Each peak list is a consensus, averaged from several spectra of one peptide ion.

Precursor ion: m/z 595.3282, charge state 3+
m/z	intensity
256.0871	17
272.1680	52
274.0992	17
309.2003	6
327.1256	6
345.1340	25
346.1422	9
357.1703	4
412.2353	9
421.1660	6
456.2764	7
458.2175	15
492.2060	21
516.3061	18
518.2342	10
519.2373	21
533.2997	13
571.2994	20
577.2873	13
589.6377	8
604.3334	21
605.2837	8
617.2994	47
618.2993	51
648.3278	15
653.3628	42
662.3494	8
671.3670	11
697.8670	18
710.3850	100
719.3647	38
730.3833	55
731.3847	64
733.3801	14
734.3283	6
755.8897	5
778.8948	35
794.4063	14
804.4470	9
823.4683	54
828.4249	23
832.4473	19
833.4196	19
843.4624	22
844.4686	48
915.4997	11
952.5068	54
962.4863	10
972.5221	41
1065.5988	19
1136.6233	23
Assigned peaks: 516.3061 (y4), 653.3628 (y5), 710.3850 (y6), 823.4683 (y7), 412.2353 (y7²⁺), 952.5068 (y8), 1065.5988 (y9), 533.2997 (y9²⁺), 1136.6233 (y10), 604.3334 (y11²⁺), 778.8948 (y14²⁺), 828.4249 (y15²⁺), 577.2873 (b5), 648.3278 (b6), 719.3647 (b7), 832.4473 (b8), 755.8897 (b14²⁺), 804.4470 (a8), 589.6377 (p-NH3³⁺), 421.1660 (internal YADA)
Matches:
- KVYADAALELGHELVR [0.99]
Modifications: none | Monoisotopic mass: 1782.9628 Da | Share of listed intensity explained: 44% | Cleavages seen: 11 of 15 | Residues the ladder does not order: Y3-D5, E13-L14, V15-R16

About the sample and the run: The material is from Zea mays. For these spectra the fragmentation method was CID.